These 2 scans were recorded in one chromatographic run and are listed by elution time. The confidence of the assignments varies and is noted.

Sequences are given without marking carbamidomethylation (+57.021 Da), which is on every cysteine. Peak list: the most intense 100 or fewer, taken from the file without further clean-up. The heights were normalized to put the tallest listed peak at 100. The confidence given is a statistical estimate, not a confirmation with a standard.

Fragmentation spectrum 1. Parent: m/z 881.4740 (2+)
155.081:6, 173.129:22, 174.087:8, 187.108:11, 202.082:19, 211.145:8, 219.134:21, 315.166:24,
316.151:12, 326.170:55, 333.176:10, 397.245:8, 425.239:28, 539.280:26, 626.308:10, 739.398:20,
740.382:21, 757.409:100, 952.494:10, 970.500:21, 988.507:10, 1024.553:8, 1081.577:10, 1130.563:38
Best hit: no peptide assigned
Neutral mass: 1760.933 Da

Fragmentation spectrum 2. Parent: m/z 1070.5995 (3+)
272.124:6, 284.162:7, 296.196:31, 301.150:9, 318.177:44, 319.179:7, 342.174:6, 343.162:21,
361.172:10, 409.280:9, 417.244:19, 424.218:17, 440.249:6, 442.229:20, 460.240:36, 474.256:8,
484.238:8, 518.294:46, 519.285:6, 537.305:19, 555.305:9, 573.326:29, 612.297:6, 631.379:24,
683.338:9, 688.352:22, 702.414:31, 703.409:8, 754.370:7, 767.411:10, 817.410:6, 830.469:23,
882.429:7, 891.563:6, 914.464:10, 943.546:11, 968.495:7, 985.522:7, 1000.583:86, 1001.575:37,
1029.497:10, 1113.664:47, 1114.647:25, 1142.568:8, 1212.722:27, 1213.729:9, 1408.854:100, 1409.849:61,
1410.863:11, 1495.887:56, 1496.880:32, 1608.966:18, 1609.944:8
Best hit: none found
Neutral mass: 3208.777 Da

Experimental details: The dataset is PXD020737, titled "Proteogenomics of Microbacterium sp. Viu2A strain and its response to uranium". Taxon: Microbacterium sp. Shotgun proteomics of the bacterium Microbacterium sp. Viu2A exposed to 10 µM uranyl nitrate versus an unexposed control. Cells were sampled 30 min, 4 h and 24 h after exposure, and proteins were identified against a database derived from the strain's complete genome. The sample: strain: Viu2A. Proteins were proteolysed with trypsin. Measurements were performed with Q Exactive HF as the instrument.